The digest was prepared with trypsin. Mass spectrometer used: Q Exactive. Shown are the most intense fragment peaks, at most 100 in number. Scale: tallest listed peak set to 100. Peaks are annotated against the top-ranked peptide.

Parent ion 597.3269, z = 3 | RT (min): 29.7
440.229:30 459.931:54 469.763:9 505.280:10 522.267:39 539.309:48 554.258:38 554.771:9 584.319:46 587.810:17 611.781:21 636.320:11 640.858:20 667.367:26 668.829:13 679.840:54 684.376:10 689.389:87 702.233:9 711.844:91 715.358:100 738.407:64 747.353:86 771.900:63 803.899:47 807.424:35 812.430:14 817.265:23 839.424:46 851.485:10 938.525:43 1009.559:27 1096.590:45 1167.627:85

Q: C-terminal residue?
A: It is arginine (R).

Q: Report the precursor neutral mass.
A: 1788.959 Da, calculated as (m/z − 1.00728) × 3.

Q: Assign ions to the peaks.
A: 440.229 -> y4+, 469.763 -> y9++, 505.280 -> y10++, 539.309 -> y5+, 584.319 -> y12++, 640.858 -> y13++, 667.367 -> y6+, 689.389 -> y14++, 738.407 -> y7+, 851.485 -> y8+, 938.525 -> y9+, 1009.559 -> y10+, 1096.590 -> y11+, 1167.627 -> y12+

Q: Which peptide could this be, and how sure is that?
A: VDPTPIASASIAQVHGAR
Chance of being right: 0.99
Runners-up: -

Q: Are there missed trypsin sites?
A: Missed sites: 0.

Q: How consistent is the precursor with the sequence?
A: With a calculated m/z of 597.3234, the error comes to +5.9 ppm.